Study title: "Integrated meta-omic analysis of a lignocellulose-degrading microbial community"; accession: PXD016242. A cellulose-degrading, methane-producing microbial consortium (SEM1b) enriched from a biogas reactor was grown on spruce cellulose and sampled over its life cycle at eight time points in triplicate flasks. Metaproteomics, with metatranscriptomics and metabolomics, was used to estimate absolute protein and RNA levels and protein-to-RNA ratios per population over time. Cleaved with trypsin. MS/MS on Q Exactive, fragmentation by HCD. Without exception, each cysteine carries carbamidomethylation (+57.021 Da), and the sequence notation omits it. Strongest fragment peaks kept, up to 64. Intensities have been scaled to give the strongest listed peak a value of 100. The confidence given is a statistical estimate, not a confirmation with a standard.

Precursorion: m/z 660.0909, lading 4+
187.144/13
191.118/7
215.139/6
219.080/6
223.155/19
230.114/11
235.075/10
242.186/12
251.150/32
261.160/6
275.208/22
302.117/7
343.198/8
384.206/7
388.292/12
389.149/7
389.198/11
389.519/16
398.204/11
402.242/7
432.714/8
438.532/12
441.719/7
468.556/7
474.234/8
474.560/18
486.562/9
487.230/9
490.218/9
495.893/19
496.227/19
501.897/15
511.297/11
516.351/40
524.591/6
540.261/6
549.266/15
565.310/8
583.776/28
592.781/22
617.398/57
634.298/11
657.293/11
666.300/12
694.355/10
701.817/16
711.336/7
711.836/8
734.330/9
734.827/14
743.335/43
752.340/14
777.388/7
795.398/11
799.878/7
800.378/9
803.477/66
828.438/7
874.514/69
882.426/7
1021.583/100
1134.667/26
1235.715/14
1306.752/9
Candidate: HLKGEETSTNSM[Oxidation]ATIFAWTGALKK, 99%
Elemental formula: C116H185N31O37S
Monoisotopic mass: 2636.3268 Da
Explained intensity: 79%
Backbone bonds with an ion: 17 of 23
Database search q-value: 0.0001
Source protein: Isocitrate dehydrogenase [NADP] (Cthe_0285, A3DC45)
Location: 316-339
Precursor neutral mass: 2636.334 Da
Labelled peaks: y2 275.208 | y3 388.292 | y5 516.351 | y6 617.398 | y7 803.477 | y7++ 402.242 | y8 874.514 | y9 1021.583 | y9++ 511.297 | y10 1134.667 | y11 1235.715 | y12 1306.752 | b2 251.150 | b5 565.310 | b6 694.355 | b7 795.398 | b7++ 398.204 | b8 882.426 | b8++ 441.719 | b10++ 549.266 | b11++ 592.781 | b12++ 666.300 | b13++ 701.817 | b14++ 752.340 | b14+++ 501.897 | b7-H2O 777.388 | b7-H2O++ 389.198 | b8-H2O++ 432.714 | b10-H2O++ 540.261 | b11-H2O++ 583.776 | b12-H2O++ 657.293 | b14-H2O++ 743.335 | b15-H2O++ 799.878 | a2 223.155 | int(TI-CO) 187.144 | int(TI) 215.139 | int(M[Oxidation]A) 219.080 | int(TGA) 230.114 | int(SM[Oxidation]) 235.075 | int(LK) 242.186 | int(IF) 261.160 | int(TGAL) 343.198 | b15-H2O++ iso1 800.378